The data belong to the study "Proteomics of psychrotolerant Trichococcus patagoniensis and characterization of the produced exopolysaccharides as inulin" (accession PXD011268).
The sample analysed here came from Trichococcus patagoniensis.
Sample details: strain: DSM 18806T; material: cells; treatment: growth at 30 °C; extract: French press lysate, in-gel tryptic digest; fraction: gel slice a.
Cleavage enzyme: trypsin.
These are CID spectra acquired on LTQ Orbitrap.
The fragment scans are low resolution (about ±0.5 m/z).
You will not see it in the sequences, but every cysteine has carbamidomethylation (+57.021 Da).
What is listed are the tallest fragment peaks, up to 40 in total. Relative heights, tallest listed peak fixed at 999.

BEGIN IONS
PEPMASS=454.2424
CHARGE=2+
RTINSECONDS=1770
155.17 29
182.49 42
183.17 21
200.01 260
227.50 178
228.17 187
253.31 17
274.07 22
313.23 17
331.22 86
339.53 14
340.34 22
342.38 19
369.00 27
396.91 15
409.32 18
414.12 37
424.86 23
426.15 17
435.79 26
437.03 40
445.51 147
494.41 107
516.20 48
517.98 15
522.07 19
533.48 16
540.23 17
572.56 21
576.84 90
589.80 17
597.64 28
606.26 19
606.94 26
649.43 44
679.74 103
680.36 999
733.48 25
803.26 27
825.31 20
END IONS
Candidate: NIWYGVR [99%]
Molecular formula: C43H62N12O10
Calculated mass: 906.4712 Da
Precursor mass error: -1.0 ppm
Cleavages seen: 5 of 6
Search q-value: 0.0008
Peak annotations: a2 = 200.01, b2 = 228.17, y2 = 274.07, y3 = 331.22, b3 = 414.12, p-H2O(2+) = 445.51, y4 = 494.41, y5 = 680.36, b6 = 733.48